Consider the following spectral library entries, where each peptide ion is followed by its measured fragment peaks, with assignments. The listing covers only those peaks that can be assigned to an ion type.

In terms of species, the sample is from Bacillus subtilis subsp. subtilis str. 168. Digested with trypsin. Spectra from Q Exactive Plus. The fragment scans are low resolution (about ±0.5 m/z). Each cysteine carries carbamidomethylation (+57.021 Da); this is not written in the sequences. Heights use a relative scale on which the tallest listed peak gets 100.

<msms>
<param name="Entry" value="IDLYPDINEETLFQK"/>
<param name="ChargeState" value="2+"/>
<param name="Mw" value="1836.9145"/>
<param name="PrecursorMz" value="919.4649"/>
<Mz>342.02 422.32 477.16 505.10 636.35 667.42 749.04 765.41 805.39 830.31 1008.52 1121.62 1236.47 1315.68 1333.64 1334.68 1416.62 1496.63</Mz>
<abundance>3 2 6 4 1 14 12 1 4 3 9 3 2 2 100 9 3 3</abundance>
<ion>"b3" "y3" "a4" "b4" "y5" "y11 2+" "y12 2+" "y6" "y13 2+" "b7" "y8" "y9" "y10" "y11-H2O" "y11" "y11 13C" "b12" "y12"</ion>
</msms>
Assignment confidence: 99%

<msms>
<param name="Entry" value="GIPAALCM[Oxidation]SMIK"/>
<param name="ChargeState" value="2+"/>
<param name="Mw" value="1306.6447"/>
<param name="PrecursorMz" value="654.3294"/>
<Mz>523.45 569.44 785.30 830.33 898.34 917.38 969.40 970.46 1048.41 1161.44 1162.54</Mz>
<abundance>3 100 8 2 6 2 5 1 2 5 2</abundance>
<ion>"b6" "y10 2+" "y6" "b8" "y7" "b9" "y8" "y8 13C" "b10" "b11" "b11 13C"</ion>
</msms>
Assignment confidence: 95%

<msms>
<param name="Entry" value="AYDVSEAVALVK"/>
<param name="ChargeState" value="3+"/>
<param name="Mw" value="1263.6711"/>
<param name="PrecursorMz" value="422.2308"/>
<Mz>129.10 136.09 147.15 207.05 215.82 228.14 235.13 246.20 265.24 300.59 350.14 359.25 368.54 430.33 449.10 453.71 458.29 516.07 518.28 529.45 530.29 536.32 600.35 601.33 665.19 666.18 729.45 736.20 737.23 835.27 906.39</Mz>
<abundance>11 12 12 7 8 10 12 20 15 21 19 31 23 67 32 18 8 27 14 61 12 16 55 11 58 8 11 100 17 12 6</abundance>
<ion>"y1-H2O" "immonium Y" "y1" "a2" "y4 2+" "y2-H2O" "b2" "y2" "y5 2+" "y6 2+" "b3" "y3" "b7 2+" "y4" "b4" "b9 2+" "y9 2+" "y10 2+" "b5-H2O" "y5" "y5 13C" "b5" "y6" "y6 13C" "b6" "b6 13C" "y7" "b7" "b7 13C" "b8" "b9"</ion>
</msms>
Assignment confidence: 99%

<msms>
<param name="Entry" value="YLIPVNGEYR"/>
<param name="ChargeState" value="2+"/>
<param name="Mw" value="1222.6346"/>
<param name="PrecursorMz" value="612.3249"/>
<Mz>249.16 276.99 338.17 390.02 417.84 474.26 638.52 834.49 835.50 947.55</Mz>
<abundance>12 24 2 9 7 11 4 100 11 12</abundance>
<ion>"a2" "b2" "y2" "b3" "y7 2+" "y8 2+" "y5" "y7" "y7 13C" "y8"</ion>
</msms>
Assignment confidence: 99%

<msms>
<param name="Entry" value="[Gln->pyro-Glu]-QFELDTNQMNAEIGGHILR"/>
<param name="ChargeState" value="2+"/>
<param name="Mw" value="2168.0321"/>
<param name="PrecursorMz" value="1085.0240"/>
<Mz>388.08 401.32 501.13 538.33 595.48 616.15 634.50 652.42 653.53 717.38 747.54 765.54 766.55 777.51 813.40 834.97 876.58 891.75 894.56 895.46 941.51 956.10 959.45 960.55 965.64 966.67 1187.38 1210.69 1211.62 1257.39 1258.61 1275.40 1276.50 1338.66 1339.78 1387.54 1404.45 1452.67 1453.66 1553.65 1668.81 1768.73 1769.62 1864.68 1881.78 1882.85 1994.88 1995.89</Mz>
<abundance>7 4 5 13 13 5 4 100 16 13 5 75 13 27 5 12 11 12 39 9 14 5 27 6 42 10 4 54 15 8 8 30 8 24 6 8 6 20 12 9 7 7 5 4 13 7 15 11</abundance>
<ion>"b3" "y3" "b4" "y4" "y5" "b5" "y6-H2O" "y6" "y6 13C" "b6" "y7-H2O" "y7" "y7 13C" "y14 2+" "b7-H2O" "y15 2+" "y8-H2O" "y16 2+" "y8" "y8 13C" "b8-H2O" "y17 2+" "b8" "b8 13C" "y9" "y9 13C" "b10-NH3" "y11" "y11 13C" "b11-H2O" "b11-NH3" "b11" "b11 13C" "y12" "y12 13C" "b12-NH3" "b12" "y13" "y13 13C" "y14" "y15" "b16" "b16 13C" "b17-NH3" "b17" "b17 13C" "b18" "b18 13C"</ion>
</msms>
Assignment confidence: 99%